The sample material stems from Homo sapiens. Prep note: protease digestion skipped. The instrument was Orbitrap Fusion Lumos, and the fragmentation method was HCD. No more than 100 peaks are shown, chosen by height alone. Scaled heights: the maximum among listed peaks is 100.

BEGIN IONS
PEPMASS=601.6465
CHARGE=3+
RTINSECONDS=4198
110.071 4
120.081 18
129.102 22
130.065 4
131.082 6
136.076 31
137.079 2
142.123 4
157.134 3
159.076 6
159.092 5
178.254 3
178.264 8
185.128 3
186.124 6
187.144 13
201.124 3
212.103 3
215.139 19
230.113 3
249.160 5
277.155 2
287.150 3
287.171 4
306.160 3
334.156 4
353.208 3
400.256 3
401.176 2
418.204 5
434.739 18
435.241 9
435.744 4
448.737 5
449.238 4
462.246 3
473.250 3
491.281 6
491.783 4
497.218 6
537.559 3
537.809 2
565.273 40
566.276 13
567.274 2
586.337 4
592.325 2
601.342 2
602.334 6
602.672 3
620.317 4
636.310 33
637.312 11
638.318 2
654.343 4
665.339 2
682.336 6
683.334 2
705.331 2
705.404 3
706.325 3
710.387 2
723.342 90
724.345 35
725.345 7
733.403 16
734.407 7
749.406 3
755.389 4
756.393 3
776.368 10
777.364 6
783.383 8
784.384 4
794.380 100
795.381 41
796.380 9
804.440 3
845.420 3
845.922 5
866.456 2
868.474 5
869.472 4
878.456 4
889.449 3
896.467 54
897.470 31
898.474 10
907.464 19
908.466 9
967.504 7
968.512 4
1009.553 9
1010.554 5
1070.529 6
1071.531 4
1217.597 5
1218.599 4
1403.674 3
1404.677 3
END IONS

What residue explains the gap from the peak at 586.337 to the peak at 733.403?
The spacing comes out at 147.066. That corresponds to phenylalanine (F), residue mass 147.068.

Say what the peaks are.
y3 (418.204), y4 (565.273), y5 (636.310), y6 (723.342), y7 (794.380), y8 (907.464), y9 (1070.529), y10 (1217.597), y11 (1403.674), y14²⁺ (845.420), b2 (215.139), b4 (400.256), b5 (586.337), b6 (733.403), b7 (896.467), b7²⁺ (448.737), b8 (1009.553), y3-NH3 (401.176), y6-H2O (705.331), y7-H2O (776.368), y8-H2O (889.449), b7-H2O (878.456), a2 (187.144), a6 (705.404), a7 (868.474), internal TG-CO (131.082), internal IA-CO (157.134), internal TG (159.076), internal IA (185.128), internal GK (186.124), internal ASA-H2O (212.103), internal ASA (230.113), internal YI-CO (249.160), internal YI (277.155), internal TGK (287.171), internal WF-CO (306.160), internal WF (334.156), internal SAFR (462.246), internal TGKW (473.250), internal WFY (497.218), imm F (120.081), imm Y (136.076), imm W (159.092), imm Y iso1 (137.079), b7²⁺ iso1 (449.238), y4 iso1 (566.276), y4 iso2 (567.274), y5 iso1 (637.312), y5 iso2 (638.318), y6 iso1 (724.345), y6 iso2 (725.345), b6 iso1 (734.407), y7 iso1 (795.381), y7 iso2 (796.380), y14²⁺ iso1 (845.922), a7 iso1 (869.472), b7 iso1 (897.470), b7 iso2 (898.474), y8 iso1 (908.466), b8 iso1 (1010.554), y9 iso1 (1071.531), y10 iso1 (1218.599), y11 iso1 (1404.677)

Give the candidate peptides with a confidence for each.
- ITGKWFYIASAFRNE, probability 99%

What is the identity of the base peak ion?
Ion: y7. m/z: 794.380. Corresponds to the last 7 residues (ASAFRNE), charge 1+.

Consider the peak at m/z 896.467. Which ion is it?
m/z 896.467 corresponds to b7, i.e. the first 7 residues (ITGKWFY), charge 1+.

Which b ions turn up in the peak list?
b2, b4, b5, b6, b7 and b8.